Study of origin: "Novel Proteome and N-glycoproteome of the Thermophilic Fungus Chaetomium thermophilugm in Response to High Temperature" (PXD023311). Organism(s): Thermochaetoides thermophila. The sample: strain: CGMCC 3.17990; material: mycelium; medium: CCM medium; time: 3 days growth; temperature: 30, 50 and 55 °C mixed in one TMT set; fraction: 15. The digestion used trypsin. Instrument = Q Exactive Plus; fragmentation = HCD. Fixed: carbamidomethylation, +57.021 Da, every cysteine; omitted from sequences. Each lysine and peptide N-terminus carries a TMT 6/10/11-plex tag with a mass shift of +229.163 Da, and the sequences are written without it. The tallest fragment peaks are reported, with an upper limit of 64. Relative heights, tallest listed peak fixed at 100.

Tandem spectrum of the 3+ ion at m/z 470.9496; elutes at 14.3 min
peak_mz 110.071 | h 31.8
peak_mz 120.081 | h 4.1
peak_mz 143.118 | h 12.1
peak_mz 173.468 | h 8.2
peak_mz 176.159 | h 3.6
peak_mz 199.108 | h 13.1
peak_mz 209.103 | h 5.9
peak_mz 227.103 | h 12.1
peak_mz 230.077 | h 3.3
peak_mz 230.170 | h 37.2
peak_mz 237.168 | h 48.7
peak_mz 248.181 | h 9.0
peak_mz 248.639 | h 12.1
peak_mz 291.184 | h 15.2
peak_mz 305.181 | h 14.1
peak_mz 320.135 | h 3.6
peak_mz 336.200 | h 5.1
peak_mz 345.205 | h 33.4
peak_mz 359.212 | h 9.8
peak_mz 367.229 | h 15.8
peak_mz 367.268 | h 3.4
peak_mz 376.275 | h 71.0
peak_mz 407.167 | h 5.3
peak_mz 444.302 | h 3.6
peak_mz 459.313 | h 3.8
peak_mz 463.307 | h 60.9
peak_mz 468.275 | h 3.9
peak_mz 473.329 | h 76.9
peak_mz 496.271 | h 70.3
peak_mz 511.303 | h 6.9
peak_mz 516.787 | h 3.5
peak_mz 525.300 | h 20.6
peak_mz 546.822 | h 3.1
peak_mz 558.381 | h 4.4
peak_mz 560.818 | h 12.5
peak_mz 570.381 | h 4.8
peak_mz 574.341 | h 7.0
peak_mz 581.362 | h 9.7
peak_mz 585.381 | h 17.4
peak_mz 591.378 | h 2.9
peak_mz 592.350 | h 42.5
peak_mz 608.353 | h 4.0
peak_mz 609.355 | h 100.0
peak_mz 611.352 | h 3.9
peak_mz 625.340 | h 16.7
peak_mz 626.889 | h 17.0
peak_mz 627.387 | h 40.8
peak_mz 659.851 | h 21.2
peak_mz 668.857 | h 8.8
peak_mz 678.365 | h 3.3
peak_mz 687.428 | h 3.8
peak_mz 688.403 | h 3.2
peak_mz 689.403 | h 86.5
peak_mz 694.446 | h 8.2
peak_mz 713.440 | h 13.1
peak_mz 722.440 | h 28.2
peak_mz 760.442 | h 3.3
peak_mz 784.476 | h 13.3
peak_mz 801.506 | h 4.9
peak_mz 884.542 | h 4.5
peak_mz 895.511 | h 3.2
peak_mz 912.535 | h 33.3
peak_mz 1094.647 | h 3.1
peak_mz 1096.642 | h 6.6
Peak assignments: 376.275 y1; 463.307 y2; 592.350 y3; 689.403 y4; 345.205 y4^2+; 367.229 b1; 496.271 b2; 248.639 b2^2+; 609.355 b3; 305.181 b3^2+; 722.440 b4; 574.341 y3-H2O; 336.200 y4-H2O^2+; 784.476 y5-H2O; 468.275 a2; 581.362 a3; 694.446 a4; 199.108 PE-CO internal; 227.103 PE internal; 110.071 Imm-H; 230.170 intact tag
Peptide call: HELIPESK
How sure: 0.99
Close rivals: none close
Calculated mass: 1409.8284 Da
Error: -1.0 ppm
Share of listed intensity explained: 58%
Cleavages seen: 7 of 7
Taxon: Chaetomium thermophilum